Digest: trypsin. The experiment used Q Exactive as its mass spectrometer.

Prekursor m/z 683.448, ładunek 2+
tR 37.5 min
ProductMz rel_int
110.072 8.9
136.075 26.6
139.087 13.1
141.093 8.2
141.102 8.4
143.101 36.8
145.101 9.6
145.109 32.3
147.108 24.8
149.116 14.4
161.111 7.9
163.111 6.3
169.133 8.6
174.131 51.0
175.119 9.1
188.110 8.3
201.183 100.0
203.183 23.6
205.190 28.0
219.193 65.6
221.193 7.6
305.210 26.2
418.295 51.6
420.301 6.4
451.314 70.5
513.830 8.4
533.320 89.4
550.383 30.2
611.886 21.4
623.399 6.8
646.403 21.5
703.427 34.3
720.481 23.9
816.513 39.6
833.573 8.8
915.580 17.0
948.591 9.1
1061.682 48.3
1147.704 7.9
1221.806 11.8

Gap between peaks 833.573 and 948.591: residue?
The residue matching the gap of 115.018 is aspartate (D), residue mass 115.027.

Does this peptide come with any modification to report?
Yes (an iTRAQ 8-plex tag on the N-terminus and an iTRAQ 8-plex tag on K7).

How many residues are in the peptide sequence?
The peptide is 7 residues long.

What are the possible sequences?
(+304.21)-IDAVIVK(+304.21), 95%

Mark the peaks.
- intact tag, 305.210
- b(1), 418.295
- y(1), 451.314
- b(2), 533.320
- y(2), 550.383
- b(4), 703.427
- b(5), 816.513
- y(5), 833.573
- b(6), 915.580
- y(6), 948.591

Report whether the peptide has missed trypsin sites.
Zero.

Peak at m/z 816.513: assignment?
m/z 816.513: b(5), the first 5 residues (IDAVI), charge 1+.

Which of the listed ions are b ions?
b1, b2, b4, b5 and b6.